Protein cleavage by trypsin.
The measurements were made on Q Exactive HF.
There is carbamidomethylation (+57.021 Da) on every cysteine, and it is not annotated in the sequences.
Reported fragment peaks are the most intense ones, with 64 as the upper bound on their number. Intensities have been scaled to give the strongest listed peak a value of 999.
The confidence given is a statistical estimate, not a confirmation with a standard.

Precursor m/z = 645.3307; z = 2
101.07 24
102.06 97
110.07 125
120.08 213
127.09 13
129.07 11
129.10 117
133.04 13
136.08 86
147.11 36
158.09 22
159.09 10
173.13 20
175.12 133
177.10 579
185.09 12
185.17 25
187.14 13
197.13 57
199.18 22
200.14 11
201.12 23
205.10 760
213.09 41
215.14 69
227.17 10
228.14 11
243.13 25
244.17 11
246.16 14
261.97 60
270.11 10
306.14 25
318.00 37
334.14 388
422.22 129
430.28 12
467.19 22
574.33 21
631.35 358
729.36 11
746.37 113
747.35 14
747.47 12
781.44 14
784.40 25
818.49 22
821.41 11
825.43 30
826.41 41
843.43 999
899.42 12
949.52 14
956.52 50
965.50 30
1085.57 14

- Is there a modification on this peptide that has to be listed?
  No reportable modification.

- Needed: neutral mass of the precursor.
  First m/z − 1.00728, then × 2: 1288.647 Da.

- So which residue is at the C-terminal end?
  Arginine, R.

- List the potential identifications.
  GFEIPDGGSALAR (confidence 0.99)

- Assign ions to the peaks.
  102.06: imm. E
120.08: imm. F
158.09: y1-NH3
175.12: y1
177.10: a2
185.09: PD-CO internal
205.10: b2
213.09: PD internal
215.14: EI-CO internal
243.13: EI internal
246.16: y2
270.11: PDG internal
306.14: a3
334.14: b3
422.22: y9++
430.28: y4
574.33: y6
631.35: y7
729.36: y8-NH3
825.43: y9-H2O
826.41: y9-NH3
843.43: y9
956.52: y10
1085.57: y11

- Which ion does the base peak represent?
  The signal at m/z 843.43 is annotated y9: the last 9 residues (PDGGSALAR), charge 1+.